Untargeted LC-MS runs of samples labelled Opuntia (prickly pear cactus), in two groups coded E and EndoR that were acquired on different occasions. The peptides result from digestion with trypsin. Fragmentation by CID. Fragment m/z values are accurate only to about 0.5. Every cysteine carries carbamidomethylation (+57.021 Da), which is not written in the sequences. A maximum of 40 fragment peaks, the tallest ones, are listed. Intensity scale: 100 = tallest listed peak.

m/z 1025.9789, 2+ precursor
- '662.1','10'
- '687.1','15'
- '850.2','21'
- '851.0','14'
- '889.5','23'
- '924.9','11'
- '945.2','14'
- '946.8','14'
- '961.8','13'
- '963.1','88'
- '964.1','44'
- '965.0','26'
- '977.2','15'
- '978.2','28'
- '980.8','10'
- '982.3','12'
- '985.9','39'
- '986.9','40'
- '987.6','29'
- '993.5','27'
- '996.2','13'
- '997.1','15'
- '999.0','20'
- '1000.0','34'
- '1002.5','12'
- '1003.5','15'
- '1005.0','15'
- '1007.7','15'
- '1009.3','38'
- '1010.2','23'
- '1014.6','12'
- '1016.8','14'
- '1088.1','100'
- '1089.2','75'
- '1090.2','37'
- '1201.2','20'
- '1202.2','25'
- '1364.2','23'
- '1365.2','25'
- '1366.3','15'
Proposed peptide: GEEEEIYLPDTIDVADSR, probability 0.90
Molecular formula: C87H135N21O36
Calculated monoisotopic mass: 2049.9379 Da
Precursor mass error: +2.6 ppm
Explained intensity: 46%
Measured neutral mass: 2049.943 Da
Order taken from the database: E2-I6, P9-I12, D13-R18
Ion assignments: [(662.1, "y6"), (1088.1, "y10"), (1201.2, "y11"), (1364.2, "y12"), (997.1, "y17++"), (687.1, "b6"), (850.2, "b7"), (963.1, "b8"), (945.2, "b8-H2O"), (1016.8, "prec-H2O++"), (851.0, "b7 isotope"), (964.1, "b8 isotope"), (1089.2, "y10 isotope"), (1365.2, "y12 isotope")]